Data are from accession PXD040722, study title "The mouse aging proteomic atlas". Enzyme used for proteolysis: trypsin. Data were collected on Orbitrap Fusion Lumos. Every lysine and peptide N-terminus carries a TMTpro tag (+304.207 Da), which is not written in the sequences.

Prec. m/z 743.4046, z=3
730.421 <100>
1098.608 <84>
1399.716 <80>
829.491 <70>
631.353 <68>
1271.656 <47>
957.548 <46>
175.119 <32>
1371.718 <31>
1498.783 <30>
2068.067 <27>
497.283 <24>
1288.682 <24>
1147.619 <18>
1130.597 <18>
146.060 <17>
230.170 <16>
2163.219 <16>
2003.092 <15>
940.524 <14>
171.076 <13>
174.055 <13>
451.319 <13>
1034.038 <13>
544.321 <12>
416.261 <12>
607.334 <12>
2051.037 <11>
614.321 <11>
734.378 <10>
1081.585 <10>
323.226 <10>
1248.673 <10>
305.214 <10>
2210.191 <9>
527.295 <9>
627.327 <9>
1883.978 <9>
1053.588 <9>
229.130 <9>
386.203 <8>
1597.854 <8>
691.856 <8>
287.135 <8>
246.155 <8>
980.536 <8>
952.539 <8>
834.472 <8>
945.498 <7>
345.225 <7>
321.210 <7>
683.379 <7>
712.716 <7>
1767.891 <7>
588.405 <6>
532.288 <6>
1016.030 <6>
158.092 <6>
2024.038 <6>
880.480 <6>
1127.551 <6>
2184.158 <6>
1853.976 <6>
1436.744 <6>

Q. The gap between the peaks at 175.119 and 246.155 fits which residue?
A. Spacing 71.036 -> alanine (A), residue mass 71.037.

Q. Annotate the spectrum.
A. 175.119: y1 | 246.155: y2 | 345.225: y3 | 416.261: y4 | 544.321: y5 | 631.353: y6 | 730.421: y7 | 829.491: y8 | 957.548: y9 | 1147.619: y10 | 1248.673: y11 | 1436.744: y13 | 1767.891: y16 | 980.536: b6 | 1081.585: b7 | 1271.656: b8 | 1399.716: b9 | 1498.783: b10 | 1597.854: b11 | 1883.978: b14 | 158.092: y1-NH3 | 229.130: y2-NH3 | 527.295: y5-NH3 | 614.321: y6-NH3 | 940.524: y9-NH3 | 1130.597: y10-NH3 | 532.288: b7-H2O^2+ | 627.327: b8-H2O^2+ | 952.539: a6 | 1053.588: a7 | 1371.718: a9 | 287.135: internal SQA | 386.203: internal VSQA | 305.214: intact tag

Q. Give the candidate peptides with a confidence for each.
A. RETTSTTW(+3.99)QVVSQAVAR
Conf.: good, 90%

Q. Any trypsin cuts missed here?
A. Yes, 1: after R1.

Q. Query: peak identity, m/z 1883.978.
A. The peak at m/z 1883.978 comes from b14, that is, the first 14 residues (RETTSTTWQVVSQA), charge 1+.

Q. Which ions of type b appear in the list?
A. b6, b7, b8, b9, b10, b11 and b14.

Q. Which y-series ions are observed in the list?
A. y1, y2, y3, y4, y5, y6, y7, y8, y9, y10, y11, y13 and y16.